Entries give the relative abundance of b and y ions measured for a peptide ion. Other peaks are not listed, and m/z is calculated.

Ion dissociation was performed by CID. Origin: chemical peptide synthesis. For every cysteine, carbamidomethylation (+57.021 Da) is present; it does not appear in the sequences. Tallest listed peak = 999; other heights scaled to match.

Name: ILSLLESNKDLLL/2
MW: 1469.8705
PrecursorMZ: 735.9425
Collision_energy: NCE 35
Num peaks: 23
245.186 70 y2
314.207 20 b3
427.292 40 b4
522.800 20 y9++
540.376 70 b5
557.311 180 b10++
601.392 20 y5
613.853 999 b11++
622.858 10 y11++
669.418 130 b6
670.395 719 b12++
679.401 20 y12++
715.435 30 y6
756.450 20 b7
802.467 60 y7
870.493 30 b8
931.509 70 y8
998.588 40 b9
1044.594 30 y9
1113.615 160 b10
1226.699 729 b11
1244.710 20 y11
1339.783 50 b12

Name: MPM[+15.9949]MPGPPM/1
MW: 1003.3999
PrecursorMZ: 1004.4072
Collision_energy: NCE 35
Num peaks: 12
344.164 270 y3
376.136 40 b3
401.185 40 y4
498.238 999 y5
507.176 100 b4
604.229 30 b5
629.279 180 y6
661.251 160 b6
758.303 50 b7
776.314 60 y7
855.356 90 b8
873.367 80 y8

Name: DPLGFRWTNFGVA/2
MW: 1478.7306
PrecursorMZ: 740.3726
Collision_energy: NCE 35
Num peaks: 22
326.171 20 b3
383.193 10 b4
393.213 20 y4
507.256 20 y5
530.261 20 b5
544.270 10 b9++
608.304 30 y6
617.804 60 b10++
634.333 20 y11++
646.315 190 b11++
682.859 70 y12++
686.362 100 b6
695.849 999 b12++
794.383 20 y7
872.441 30 b7
950.484 40 y8
973.489 80 b8
1087.532 80 b9
1097.553 20 y9
1154.574 40 y10
1234.600 50 b10
1291.622 70 b11

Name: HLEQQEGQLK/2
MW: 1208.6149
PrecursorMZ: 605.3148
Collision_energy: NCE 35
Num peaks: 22
251.150 480 b2
260.197 120 y2
380.193 60 b3
383.180 20 b6++
388.255 20 y3
411.691 30 b7++
415.722 10 y7++
445.277 240 y4
475.720 10 b8++
508.251 90 b4
532.262 60 b9++
536.785 50 y9++
574.320 130 y5
636.310 120 b5
702.378 70 y6
765.353 250 b6
822.374 70 b7
830.437 180 y7
950.433 390 b8
959.479 999 y8
1063.517 280 b9
1072.563 260 y9